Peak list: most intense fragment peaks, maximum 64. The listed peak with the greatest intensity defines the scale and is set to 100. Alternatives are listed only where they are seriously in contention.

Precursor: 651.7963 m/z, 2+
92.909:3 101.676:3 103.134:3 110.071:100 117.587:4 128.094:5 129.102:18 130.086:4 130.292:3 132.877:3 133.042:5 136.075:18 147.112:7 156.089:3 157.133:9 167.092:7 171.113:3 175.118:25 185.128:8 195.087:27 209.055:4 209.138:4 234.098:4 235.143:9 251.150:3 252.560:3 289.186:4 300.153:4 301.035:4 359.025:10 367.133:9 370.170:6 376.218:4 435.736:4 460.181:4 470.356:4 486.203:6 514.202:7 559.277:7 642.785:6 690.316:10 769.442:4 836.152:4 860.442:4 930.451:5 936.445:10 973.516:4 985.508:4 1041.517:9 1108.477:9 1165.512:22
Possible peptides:
1) HGGDFVMATPDR, secure
Matched intensity: 57%
Backbone bonds with an ion: 7 of 11
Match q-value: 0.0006
Protein: DNA-directed RNA polymerase subunit beta (rpoB, A0A0K2GAJ6)
Residues: 645-656
Interpreted peaks: {"imm. H": 110.071, "a2": 167.092, "y1": 175.118, "b2": 195.087, "b3-H2O": 234.098, "b4": 367.133, "y3-NH3": 370.170, "a5": 486.203, "b5": 514.202, "y5": 559.277, "parent-H2O 2+": 642.785, "y6": 690.316, "y8": 936.445, "y10": 1108.477, "y11": 1165.512}

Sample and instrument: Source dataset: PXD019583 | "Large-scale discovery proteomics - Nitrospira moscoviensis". Sample: Nitrospira moscoviensis. Sample details: run type: fraction series; strain: M-1; genome: NZ_CP011801.1; material: cells; medium: NOB mineral salts medium with nitrite; setting: membrane bioreactor, steady state; extract: soluble protein fraction, high pH reversed-phase fractionated; fraction: high pH fraction 3. Enzyme used for proteolysis: trypsin. Instrument for these spectra: Q Exactive.